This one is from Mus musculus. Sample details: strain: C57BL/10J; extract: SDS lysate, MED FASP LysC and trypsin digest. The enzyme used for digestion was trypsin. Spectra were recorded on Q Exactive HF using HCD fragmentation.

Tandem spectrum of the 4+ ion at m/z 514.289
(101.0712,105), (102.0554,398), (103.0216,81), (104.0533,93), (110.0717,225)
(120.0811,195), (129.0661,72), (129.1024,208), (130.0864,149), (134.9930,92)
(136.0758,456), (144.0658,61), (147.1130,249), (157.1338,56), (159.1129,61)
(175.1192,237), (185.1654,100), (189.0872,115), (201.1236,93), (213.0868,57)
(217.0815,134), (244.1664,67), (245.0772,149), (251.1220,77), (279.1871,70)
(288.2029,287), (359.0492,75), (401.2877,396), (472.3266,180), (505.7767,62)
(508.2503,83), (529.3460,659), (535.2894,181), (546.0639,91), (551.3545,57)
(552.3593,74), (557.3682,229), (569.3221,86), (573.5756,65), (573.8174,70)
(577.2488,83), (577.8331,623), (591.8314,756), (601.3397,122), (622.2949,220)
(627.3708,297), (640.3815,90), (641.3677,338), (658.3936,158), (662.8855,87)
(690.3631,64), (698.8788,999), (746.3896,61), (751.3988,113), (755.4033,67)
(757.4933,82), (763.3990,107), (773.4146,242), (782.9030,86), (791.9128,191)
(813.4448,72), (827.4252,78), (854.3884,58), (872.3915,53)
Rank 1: GVRVVNCARGGIVDEGALLR - 0.90
Modified residues: none
Share of listed intensity explained: 55%
Backbone bonds with an ion: 9 of 19
From protein: D-3-phosphoglycerate dehydrogenase (Phgdh, Q61753)
Observed mass: 2053.127 Da
Residues the ladder does not order: G1-G11
Peak identities:
- 101.0712: internal GA-CO
- 102.0554: immonium E
- 129.0661: internal GA
- 129.1024: a2
- 175.1192: y1
- 217.0815: internal DE-CO
- 245.0772: internal DE
- 288.2029: y2
- 401.2877: y3
- 472.3266: y4
- 529.3460: y5
- 535.2894: b11++
- 591.8314: b12++
- 640.3815: y6-H2O
- 641.3677: b13++
- 658.3936: y6
- 690.3631: b14-NH3++
- 698.8788: b14++
- 755.4033: y7-H2O
- 763.3990: b15++
- 773.4146: y7
- 782.9030: b16-H2O++
- 791.9128: b16++
- 827.4252: b17++